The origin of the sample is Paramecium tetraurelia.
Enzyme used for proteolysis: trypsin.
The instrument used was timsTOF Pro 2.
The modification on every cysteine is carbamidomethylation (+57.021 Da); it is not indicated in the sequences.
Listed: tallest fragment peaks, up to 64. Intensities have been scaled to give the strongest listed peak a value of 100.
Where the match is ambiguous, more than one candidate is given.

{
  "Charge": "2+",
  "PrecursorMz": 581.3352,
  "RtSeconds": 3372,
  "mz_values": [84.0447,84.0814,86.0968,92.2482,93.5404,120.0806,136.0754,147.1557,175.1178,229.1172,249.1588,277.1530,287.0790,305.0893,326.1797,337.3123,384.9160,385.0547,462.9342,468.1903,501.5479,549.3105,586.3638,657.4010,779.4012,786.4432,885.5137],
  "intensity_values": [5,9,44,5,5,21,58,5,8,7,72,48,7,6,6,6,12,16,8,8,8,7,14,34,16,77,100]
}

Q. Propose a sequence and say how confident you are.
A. YLVEAGAIGLR, probability 0.99

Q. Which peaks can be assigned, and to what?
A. y9 885.5137, y8 786.4432, a2 249.1588, imm. Y 136.0754, b2 277.1530, imm. L/I 86.0968, y7 657.4010, y6 586.3638, y1 175.1178, internal VE 229.1172, imm. E-H2O 84.0447

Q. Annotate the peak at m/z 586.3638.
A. m/z 586.3638 is due to y6, that is, the last 6 residues (GAIGLR), charge 1+.

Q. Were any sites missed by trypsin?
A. Missed cleavages: none.

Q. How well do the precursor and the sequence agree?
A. A theoretical m/z of 581.3350 puts the error at +0.4 ppm.